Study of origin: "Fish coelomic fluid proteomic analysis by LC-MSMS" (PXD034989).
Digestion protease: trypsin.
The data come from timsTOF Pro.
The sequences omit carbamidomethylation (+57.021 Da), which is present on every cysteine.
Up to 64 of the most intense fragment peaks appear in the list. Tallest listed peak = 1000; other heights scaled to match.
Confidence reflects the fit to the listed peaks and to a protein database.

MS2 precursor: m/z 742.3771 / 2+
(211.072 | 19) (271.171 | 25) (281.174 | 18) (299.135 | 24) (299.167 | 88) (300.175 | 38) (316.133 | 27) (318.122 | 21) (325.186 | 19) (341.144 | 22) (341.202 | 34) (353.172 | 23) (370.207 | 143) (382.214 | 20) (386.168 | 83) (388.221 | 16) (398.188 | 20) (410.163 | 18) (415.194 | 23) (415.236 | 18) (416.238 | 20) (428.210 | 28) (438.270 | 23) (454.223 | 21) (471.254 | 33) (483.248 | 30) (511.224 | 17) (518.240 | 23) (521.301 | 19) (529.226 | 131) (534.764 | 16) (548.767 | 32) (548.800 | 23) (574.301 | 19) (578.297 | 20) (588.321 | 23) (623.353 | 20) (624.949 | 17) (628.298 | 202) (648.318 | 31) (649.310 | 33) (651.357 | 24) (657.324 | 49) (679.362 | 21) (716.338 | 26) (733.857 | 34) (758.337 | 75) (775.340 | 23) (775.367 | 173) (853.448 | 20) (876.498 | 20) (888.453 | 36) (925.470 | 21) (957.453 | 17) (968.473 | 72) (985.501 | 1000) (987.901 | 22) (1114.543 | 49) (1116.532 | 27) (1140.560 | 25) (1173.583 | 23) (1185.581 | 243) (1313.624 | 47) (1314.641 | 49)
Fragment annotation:
y4	529.226
y5	628.298
y6	775.367
y7	888.453
y8	985.501
y9	1114.543
y10	1185.581
y11	1313.624
y11(2+)	657.324
b3	299.167
b4	370.207
y2-17	318.122
y6-17	758.337
y8-17	968.473
y9-18(2+)	548.767
y11-18(2+)	648.318
b6-18	578.297
a3	271.171
precursor-17(2+)	733.857
internal PLFVGH	651.357
Peptide call: GIQAEPLFVGHCR (0.99)
Molecular formula: C65H102N20O18S
Precursor mass error: -0.4 ppm
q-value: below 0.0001